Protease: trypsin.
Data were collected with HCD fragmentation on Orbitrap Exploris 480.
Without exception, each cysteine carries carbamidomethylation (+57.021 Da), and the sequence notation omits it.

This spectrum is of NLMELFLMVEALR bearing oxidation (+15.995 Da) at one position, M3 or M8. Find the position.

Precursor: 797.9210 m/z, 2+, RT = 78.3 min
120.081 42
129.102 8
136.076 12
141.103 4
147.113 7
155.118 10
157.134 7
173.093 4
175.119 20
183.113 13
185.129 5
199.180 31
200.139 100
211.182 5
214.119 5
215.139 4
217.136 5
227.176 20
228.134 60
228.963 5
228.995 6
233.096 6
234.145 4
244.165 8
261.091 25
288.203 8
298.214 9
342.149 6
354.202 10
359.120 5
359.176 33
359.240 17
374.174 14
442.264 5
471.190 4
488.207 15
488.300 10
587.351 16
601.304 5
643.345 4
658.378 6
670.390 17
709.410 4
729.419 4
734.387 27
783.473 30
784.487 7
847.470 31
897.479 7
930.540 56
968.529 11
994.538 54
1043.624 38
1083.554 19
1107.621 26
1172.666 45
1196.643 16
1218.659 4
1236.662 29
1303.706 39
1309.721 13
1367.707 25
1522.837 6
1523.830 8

The ions b3 at 359.176, y7 at 847.470 and y8 at 994.538 fit M8 and not M3. The modification resides on M8; written in full, NLMELFLM[+15.9949]VEALR.

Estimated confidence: high
Fragment matches: y1 175.119 | y2 288.203 | y3 359.240 | y5 587.351 | y6 734.387 | y7 847.470 | y8 994.538 | y9 1107.621 | y10 1236.662 | y11 1367.707 | b2 228.134 | b3 359.176 | b5 601.304 | y6-CH4SO 670.390 | y7-CH4SO 783.473 | y8-CH4SO 930.540 | y9-CH4SO 1043.624 | y10-CH4SO 1172.666 | y10-H2O 1218.659 | y11-CH4SO 1303.706 | b3-NH3 342.149 | b4-NH3 471.190 | a2 200.139 | AL-CO internal 157.134 | AL internal 185.129 | ME-CO internal 233.096 | ME internal 261.091 | LME internal 374.174 | imm F 120.081
Looks chimeric with: IIAIDENVNVLIDATSGVQHLR/3 at m/z 797.44, with b2 227.176 | b3 298.214 | y6 709.410 | y9 968.529 | y10 1083.554 | y11 1196.643 | y12 1309.721 | y14 1522.837